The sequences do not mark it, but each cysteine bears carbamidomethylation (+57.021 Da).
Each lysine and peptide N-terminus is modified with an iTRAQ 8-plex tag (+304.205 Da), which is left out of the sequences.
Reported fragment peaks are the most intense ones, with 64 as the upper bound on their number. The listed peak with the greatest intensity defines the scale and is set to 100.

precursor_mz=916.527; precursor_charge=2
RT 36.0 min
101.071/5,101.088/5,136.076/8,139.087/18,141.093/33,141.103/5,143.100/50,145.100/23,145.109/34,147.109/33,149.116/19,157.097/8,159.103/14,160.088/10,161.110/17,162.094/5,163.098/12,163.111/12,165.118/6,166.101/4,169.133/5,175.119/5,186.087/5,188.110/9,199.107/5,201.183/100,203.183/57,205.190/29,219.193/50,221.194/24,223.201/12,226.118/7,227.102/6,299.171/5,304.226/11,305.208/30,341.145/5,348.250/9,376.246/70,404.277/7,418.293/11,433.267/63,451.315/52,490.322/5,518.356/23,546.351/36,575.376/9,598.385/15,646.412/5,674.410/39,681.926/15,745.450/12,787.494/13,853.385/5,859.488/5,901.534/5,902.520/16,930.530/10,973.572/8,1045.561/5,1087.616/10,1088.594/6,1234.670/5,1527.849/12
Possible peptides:
* AGIQLN(deam)ANFFK, probability 0.99
Chemical formula: C71[13C]14H134N20[15N]2O22
Cleavages seen: 10 of 10
From protein: Glyceraldehyde-3-phosphate dehydrogenase (MAE_34890, B0JMM6)
Residues: 302-312
Stretches of unproven order: none
Peak assignments: b1 (376.246), b2 (433.267), y1 (451.315), b4 (674.410), b3 (546.351), a3 (518.356), b6 (902.520), y2 (598.385), b5 (787.494), y3 (745.450), b8 (1087.616), y5 (930.530), a1 (348.250), b7 (973.572), y6 (1045.561), a4 (646.412), y4 (859.488), int(GIQ) (299.171), immonium Q (101.071), b9 (1234.670)

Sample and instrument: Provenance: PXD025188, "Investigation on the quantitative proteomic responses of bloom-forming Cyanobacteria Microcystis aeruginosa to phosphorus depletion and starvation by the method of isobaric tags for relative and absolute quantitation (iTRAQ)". The sample analysed here came from Microcystis aeruginosa. Recorded for this sample: strain: FACHB-905; material: cells; medium: BG-11 with varied phosphorus; time: 7 days; mixed conditions: phosphorus 5.4 mg/L (2 replicates), 0.054 mg/L (3 replicates), 0 mg/L (3 replicates); fraction: SCX fraction 6. Digestion protease: trypsin. The peptide ions were fragmented by HCD; the mass spectrometer was Q Exactive HF.